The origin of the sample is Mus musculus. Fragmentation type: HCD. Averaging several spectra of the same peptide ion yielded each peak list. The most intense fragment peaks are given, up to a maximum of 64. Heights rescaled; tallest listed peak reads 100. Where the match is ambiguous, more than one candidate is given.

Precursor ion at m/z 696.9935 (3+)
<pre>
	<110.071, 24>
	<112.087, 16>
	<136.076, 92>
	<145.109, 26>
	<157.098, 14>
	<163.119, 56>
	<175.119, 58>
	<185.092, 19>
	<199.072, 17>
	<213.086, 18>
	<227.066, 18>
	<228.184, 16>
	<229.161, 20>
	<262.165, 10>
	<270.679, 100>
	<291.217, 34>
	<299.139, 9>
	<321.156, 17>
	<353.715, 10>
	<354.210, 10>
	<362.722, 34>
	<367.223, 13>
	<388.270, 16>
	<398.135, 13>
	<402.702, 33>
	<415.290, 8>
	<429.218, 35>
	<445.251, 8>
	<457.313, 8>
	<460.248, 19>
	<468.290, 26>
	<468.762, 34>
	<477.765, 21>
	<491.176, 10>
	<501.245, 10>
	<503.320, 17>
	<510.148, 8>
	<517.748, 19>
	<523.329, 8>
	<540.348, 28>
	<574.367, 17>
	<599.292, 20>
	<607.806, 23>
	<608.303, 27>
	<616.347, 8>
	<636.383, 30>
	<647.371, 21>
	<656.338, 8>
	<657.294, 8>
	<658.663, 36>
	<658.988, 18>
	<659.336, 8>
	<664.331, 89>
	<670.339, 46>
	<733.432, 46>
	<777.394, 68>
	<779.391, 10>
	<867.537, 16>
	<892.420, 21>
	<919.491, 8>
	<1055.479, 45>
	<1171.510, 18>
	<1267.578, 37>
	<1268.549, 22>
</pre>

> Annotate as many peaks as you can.
175.119	y1
501.245	y3
777.394	y5
892.420	y6
1055.479	y7
1267.578	y9
457.313	b2
229.161	b2++
460.248	b6++
517.748	b7++
599.292	b8++
321.156	y2-NH3
540.348	b3-H3PO4
270.679	b3-H3PO4++
362.722	b5-H3PO4++
402.702	b5-H2O++
468.762	b7-H3PO4++
607.806	b9-H3PO4++
157.098	internal PS-CO
185.092	internal PS
213.086	internal PD
491.176	internal PDYD
112.087	imm. R-NH3
136.076	imm. Y
145.109	tag ion
608.303	b9-H3PO4++ iso1

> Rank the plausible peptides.
(itraq4)-RRT(ph)PSPDYDLYYYR
Match probability: 85%
Other possibilities: (itraq4)-RRTPS(ph)PDYDLYYYR [15%]

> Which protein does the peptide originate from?
Titin (Ttn, A2ASS6), residues 33857 to 33870.

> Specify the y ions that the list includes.
y1, y3, y5, y6, y7 and y9.

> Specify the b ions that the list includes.
b2, b6, b7 and b8.

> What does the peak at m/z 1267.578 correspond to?
That peak, m/z 1267.578, is y9: the last 9 residues (PDYDLYYYR), charge 1+.